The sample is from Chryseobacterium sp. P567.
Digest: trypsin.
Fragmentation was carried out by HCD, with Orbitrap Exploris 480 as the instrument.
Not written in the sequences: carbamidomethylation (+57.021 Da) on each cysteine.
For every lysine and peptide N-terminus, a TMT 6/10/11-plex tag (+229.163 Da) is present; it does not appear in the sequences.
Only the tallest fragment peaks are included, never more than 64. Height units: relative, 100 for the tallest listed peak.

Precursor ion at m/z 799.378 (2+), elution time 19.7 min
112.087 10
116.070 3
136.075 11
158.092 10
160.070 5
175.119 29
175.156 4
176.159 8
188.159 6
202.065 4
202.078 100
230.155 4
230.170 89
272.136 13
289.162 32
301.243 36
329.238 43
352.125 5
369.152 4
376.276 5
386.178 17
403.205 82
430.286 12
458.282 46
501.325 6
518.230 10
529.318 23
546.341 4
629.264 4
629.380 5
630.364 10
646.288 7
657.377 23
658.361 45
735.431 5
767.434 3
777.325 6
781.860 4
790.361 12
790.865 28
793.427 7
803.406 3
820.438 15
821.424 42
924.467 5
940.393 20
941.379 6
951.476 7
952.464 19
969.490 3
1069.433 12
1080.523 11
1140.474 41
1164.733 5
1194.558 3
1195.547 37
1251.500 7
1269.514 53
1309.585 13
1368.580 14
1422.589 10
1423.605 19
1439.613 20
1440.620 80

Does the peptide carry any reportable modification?
Yes. To be listed: deamidation on Q4.

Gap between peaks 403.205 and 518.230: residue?
The interval measures 115.025 and matches aspartate (D), residue mass 115.027.

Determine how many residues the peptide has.
Residues: 11.

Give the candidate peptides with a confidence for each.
{"VEAQ(+0.98)YMQDNNR": "99%"}

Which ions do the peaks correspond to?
{"230.170": "tag ion", "403.205": "y3", "1269.514": "y10", "458.282": "b2", "658.361": "b4", "329.238": "b1", "821.424": "b5", "1140.474": "y9", "1195.547": "b8", "301.243": "a1", "289.162": "y2", "175.119": "y1", "790.865": "precursor-17^2", "529.318": "b3", "940.393": "y7", "952.464": "b6", "386.178": "y3-17", "1309.585": "b9", "272.136": "y2-17", "1069.433": "y8", "430.286": "a2", "1080.523": "b7", "136.075": "imm(Y)", "158.092": "y1-17", "112.087": "imm(R-17)", "630.364": "a4", "518.230": "y4", "1251.500": "y10-18", "646.288": "y5", "793.427": "a5", "501.325": "a3", "777.325": "y6", "924.467": "a6", "629.264": "y5-17", "803.406": "b5-18"}

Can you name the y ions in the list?
y1, y2, y3, y4, y5, y6, y7, y8, y9 and y10.

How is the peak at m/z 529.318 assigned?
The peak at m/z 529.318 comes from b3, that is, the first 3 residues (VEA), charge 1+.

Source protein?
Protein translocase subunit SecA (secA, A0A0N0ZUG3, Chryseobacterium indologenes), residues 399 to 409; the same sequence is also encoded elsewhere (other genes: 1).

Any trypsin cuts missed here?
Missed cleavages: none.